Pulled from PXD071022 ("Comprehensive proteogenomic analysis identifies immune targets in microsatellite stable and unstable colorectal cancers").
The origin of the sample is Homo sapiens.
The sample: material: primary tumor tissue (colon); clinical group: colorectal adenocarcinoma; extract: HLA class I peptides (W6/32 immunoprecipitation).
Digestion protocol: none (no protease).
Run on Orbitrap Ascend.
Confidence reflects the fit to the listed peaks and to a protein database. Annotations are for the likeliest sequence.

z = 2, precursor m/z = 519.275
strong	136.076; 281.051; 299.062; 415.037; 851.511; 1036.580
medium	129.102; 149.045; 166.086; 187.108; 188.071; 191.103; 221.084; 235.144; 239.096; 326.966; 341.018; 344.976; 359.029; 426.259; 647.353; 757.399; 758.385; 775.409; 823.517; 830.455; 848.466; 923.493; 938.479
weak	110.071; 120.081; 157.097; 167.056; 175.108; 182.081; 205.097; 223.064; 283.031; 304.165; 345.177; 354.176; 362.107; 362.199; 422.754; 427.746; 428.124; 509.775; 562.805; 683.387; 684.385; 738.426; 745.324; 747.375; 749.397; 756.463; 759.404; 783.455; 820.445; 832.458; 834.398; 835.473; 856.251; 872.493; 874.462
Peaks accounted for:
- immonium F, 120.081
- immonium Y, 136.076
- y1, 166.086
- a2, 235.144
- y6, 647.353
- y7-17, 758.385
- y7, 775.409
- y8, 938.479
What it could be:
1. VYQKPGQAF, probability 0.99
Mods: none; Formula: C49H72N12O13; Bond coverage: 4 of 8; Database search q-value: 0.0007; From protein: Stabilin-1 (STAB1, Q9NY15); Protein positions: 291-299; Precursor neutral mass: 1036.535 Da; Residues the ladder does not order: K4-A8